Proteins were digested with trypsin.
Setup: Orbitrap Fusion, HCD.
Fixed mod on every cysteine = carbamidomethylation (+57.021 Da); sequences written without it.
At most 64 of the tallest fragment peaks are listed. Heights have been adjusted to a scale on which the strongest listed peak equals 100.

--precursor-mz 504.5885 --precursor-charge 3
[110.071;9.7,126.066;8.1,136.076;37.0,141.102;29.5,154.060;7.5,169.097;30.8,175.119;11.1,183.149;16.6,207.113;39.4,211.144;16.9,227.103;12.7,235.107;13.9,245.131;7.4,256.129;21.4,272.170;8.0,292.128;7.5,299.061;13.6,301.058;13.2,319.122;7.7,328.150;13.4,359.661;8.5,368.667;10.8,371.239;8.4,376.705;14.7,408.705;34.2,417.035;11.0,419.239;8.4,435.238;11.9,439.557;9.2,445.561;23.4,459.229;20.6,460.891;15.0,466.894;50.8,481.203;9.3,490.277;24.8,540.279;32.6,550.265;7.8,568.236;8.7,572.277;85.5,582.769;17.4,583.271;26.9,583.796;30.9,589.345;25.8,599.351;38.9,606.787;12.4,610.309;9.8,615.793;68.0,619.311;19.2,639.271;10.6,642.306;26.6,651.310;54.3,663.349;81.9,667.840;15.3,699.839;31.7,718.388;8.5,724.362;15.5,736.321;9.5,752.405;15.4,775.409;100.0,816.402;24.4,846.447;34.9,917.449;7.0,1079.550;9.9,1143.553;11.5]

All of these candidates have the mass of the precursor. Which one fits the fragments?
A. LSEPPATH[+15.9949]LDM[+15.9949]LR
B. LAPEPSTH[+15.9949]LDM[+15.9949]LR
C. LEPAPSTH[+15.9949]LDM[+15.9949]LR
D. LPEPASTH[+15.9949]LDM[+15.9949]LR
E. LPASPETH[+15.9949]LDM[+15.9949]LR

E - LPASPETH[+15.9949]LDM[+15.9949]LR.

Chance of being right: 90%
Annotated peaks:
110.071,imm. H
175.119,y1
183.149,a2
211.144,b2
256.129,int PAS
328.150,int PET
371.239,y3-CH4SO
376.705,y6-CH4SO²⁺
408.705,y6²⁺
435.238,y3
459.229,y7²⁺
466.894,y12³⁺
481.203,int PETH[+15.9949]
540.279,y9-CH4SO²⁺
550.265,y4
572.277,y9²⁺
583.271,int PASPET
583.796,y10-CH4SO²⁺
599.351,y5-CH4SO
606.787,y10-H2O²⁺
615.793,y10²⁺
619.311,y11-CH4SO²⁺
642.306,y11-H2O²⁺
651.310,y11²⁺
663.349,y5
667.840,y12-CH4SO²⁺
699.839,y12²⁺
752.405,y6-CH4SO
816.402,y6
917.449,y7
1079.550,y9-CH4SO
1143.553,y9